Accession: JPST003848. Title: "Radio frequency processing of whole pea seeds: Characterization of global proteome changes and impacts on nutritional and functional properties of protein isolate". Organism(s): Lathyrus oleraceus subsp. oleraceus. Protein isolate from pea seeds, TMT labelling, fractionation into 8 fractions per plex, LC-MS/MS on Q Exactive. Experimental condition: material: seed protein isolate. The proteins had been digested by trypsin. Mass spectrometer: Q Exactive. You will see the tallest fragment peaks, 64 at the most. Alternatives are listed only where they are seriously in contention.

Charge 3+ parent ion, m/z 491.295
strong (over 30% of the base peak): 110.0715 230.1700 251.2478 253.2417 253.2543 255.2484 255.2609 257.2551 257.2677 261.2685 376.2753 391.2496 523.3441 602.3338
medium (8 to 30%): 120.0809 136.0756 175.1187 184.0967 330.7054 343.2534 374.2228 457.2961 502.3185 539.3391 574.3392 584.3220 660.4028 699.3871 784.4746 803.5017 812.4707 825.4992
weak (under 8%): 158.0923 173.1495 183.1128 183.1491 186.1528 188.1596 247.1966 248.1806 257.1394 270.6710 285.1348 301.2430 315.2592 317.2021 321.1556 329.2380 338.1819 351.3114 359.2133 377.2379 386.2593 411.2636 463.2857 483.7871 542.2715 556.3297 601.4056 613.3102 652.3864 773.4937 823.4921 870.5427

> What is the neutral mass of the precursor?
With 1.00728 as the proton mass, (m/z − 1.00728) × 3 = 1470.863 Da.

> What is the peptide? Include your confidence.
{"(+229.16)-SGK(+100.02)PLHFK(+229.16)": "90%"}

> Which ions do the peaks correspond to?
523.3441 [y2+] | 230.1700 [intact tag] | 376.2753 [y1+] | 602.3338 [b3+] | 110.0715 [Imm-H] | 574.3392 [a3+] | 660.4028 [y3+] | 812.4707 [b5+] | 374.2228 [b2+] | 784.4746 [a5+] | 120.0809 [Imm-F] | 584.3220 [b3-H2O+] | 330.7054 [y3++] | 699.3871 [b4+] | 317.2021 [b1+] | 870.5427 [y5+] | 773.4937 [y4+]

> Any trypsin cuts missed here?
None.

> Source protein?
Peptidyl-prolyl cis-trans isomerase (KIW84_074055, A0A9D4VQB0, Pisum sativum), residues 49 to 56.

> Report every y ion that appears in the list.
y1, y2, y3, y4 and y5.